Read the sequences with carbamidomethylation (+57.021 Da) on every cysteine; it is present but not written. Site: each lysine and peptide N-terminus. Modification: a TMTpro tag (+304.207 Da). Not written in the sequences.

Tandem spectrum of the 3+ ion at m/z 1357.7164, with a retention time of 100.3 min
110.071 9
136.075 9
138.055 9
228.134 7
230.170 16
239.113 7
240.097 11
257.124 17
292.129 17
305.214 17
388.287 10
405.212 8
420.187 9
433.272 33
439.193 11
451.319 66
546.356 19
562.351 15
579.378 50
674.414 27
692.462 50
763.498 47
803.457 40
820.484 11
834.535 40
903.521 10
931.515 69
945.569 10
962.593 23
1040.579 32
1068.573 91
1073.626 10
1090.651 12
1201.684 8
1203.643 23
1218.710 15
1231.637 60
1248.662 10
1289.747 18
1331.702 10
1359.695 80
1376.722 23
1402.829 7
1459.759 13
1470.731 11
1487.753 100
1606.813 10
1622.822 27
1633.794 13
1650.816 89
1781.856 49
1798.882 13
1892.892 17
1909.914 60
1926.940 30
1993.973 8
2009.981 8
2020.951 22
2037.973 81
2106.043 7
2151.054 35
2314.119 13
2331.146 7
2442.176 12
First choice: QLQEQHYQQYMQQLYQVQLAQQQAALQK
Probability: 0.99
Modifications: only the fixed ones | Formula: C168[13C]14H286N46[15N]4O53S | Calculated mass: 4070.1293 Da | Protein: Golgi resident protein GCP60 (Acbd3, Q8BMP6) | Location: 276-303 | Organism: Mus musculus | Measured neutral mass: 4070.127 Da
Fragment assignments: imm H = 110.07, imm Y = 136.08, internal QV = 228.13, internal QQ = 257.12, internal YQ = 292.13, cleaved tag = 305.21, internal QLY = 405.21, internal YQQ = 420.19, b_1 = 433.27, y_1 = 451.32, b_2 = 546.36, y_2-NH3 = 562.35, y_2 = 579.38, b_3 = 674.41, y_3 = 692.46, y_4 = 763.50, b_4 = 803.46, y_5 = 834.54, a_5 = 903.52, b_5 = 931.52, y_6-NH3 = 945.57, y_6 = 962.59, a_6 = 1040.58, b_6 = 1068.57, y_7-NH3 = 1073.63, y_7 = 1090.65, y_8-NH3 = 1201.68, a_7 = 1203.64, y_8 = 1218.71, b_7 = 1231.64, y_9 = 1289.75, a_8 = 1331.70, b_8 = 1359.70, y_10 = 1402.83, a_9 = 1459.76, b_9-NH3 = 1470.73, b_9 = 1487.75, a_10 = 1622.82, b_10-NH3 = 1633.79, b_10 = 1650.82, b_11 = 1781.86, b_12-NH3 = 1892.89, b_12 = 1909.91, a_13 = 2009.98, b_13-NH3 = 2020.95, b_13 = 2037.97, b_14 = 2151.05, b_15 = 2314.12, b_16 = 2442.18

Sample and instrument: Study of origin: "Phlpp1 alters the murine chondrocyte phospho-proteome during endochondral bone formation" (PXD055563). Source species: Mus musculus. Recorded for this sample: material: chondrocytes; extract: total protein (unenriched); fraction: 09. Digestion was done with trypsin. Acquired on Orbitrap Fusion Lumos.